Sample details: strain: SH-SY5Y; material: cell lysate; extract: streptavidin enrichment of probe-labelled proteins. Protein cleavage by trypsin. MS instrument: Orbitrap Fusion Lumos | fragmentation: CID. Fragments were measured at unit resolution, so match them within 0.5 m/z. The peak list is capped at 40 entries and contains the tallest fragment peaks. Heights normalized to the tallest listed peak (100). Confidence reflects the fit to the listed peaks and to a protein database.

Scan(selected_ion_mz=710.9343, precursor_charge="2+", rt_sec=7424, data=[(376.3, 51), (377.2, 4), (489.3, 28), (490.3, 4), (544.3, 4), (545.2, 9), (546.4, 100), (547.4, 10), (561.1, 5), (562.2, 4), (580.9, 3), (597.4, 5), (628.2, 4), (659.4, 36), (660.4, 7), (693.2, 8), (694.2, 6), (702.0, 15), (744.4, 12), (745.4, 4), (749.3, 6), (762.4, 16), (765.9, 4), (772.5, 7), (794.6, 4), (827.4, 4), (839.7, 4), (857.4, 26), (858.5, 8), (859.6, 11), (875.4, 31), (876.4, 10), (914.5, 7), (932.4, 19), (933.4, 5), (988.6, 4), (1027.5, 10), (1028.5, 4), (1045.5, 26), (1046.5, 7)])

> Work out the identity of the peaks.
[(376.3, "y1 +K[TMT6plex]"), (489.3, "y2 +L"), (546.4, "y3 +G"), (659.4, "y4 +I"), (772.5, "y5 +L"), (859.6, "y6 +S"), (988.6, "y7 +E"), (580.9, "y9^2 +TA"), (562.2, "b5"), (762.4, "b7 +SL"), (875.4, "b8 +I"), (932.4, "b9 +G"), (1045.5, "b10 +L"), (544.3, "b5-H2O"), (744.4, "b7-H2O"), (857.4, "b8-H2O"), (914.5, "b9-H2O"), (1027.5, "b10-H2O"), (702.0, "parent-H2O^2"), (377.2, "y1+i"), (490.3, "y2+i"), (547.4, "y3+i"), (660.4, "y4+i"), (858.5, "b8-H2O+i"), (876.4, "b8+i"), (933.4, "b9+i"), (1046.5, "b10+i")]

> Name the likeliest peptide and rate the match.
LFTAESLIGLK[TMT6plex] (0.99)

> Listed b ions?
b5, b7, b8, b9 and b10.

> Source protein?
Coatomer subunit delta (ARCN1, P48444), residues 337 to 347.

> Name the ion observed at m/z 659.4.
Ion y4 is the peak at m/z 659.4: the last 4 residues (IGLK), charge 1+.